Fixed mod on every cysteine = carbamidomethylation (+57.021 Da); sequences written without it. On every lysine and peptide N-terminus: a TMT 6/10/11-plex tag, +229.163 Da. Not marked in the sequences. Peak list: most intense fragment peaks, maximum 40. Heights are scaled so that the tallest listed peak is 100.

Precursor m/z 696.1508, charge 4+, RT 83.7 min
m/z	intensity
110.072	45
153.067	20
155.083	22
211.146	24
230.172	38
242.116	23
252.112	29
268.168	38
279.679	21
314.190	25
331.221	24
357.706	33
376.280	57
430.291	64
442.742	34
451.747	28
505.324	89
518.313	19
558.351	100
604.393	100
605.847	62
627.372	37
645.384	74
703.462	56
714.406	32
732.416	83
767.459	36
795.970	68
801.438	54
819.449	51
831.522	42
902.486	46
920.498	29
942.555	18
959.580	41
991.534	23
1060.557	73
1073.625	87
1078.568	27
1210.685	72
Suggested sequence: TVQSSSTASLGPLIHNQQVVEK - secure
Mods: only the fixed ones
Calculated mass: 2780.5438 Da
Intensity explained: 89%
Bond coverage: 19 of 21
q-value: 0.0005
Source protein: 4-hydroxy-3-methylbut-2-enyl diphosphate reductase (ispH, B8G2Q3)
Ions assigned: immonium H at 110.072 | internal GP at 155.083 | internal PL at 211.146 | cleaved tag at 230.172 | internal HN at 252.112 | internal LGP at 268.168 | b(1)+ at 331.221 | y(1)+ at 376.280 | b(2)+ at 430.291 | y(2)+ at 505.324 | b(3)+ at 558.351 | y(3)+ at 604.393 | y(8)++ at 605.847 | b(4)-H2O+ at 627.372 | b(4)+ at 645.384 | y(4)+ at 703.462 | b(5)-H2O+ at 714.406 | b(5)+ at 732.416 | y(11)++ at 767.459 | y(12)++ at 795.970 | b(6)-H2O+ at 801.438 | b(6)+ at 819.449 | y(5)+ at 831.522 | b(7)-H2O+ at 902.486 | b(7)+ at 920.498 | y(6)-NH3+ at 942.555 | y(6)+ at 959.580 | b(8)+ at 991.534 | b(9)-H2O+ at 1060.557 | y(7)+ at 1073.625 | b(9)+ at 1078.568 | y(8)+ at 1210.685

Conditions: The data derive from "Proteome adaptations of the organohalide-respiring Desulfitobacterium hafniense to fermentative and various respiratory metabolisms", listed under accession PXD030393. Organism: Desulfitobacterium hafniense DCB-2. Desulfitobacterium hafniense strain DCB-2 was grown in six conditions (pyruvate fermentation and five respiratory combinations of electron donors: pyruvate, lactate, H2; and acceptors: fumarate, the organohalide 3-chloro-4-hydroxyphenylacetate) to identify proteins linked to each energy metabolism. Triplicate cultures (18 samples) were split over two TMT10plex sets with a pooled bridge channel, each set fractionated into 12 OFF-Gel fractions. Sample details: strain: DCB-2; material: cells; extract: OFF-Gel peptide fraction; fraction: 09. Enzyme: trypsin. Instrument: Orbitrap Fusion Lumos, HCD.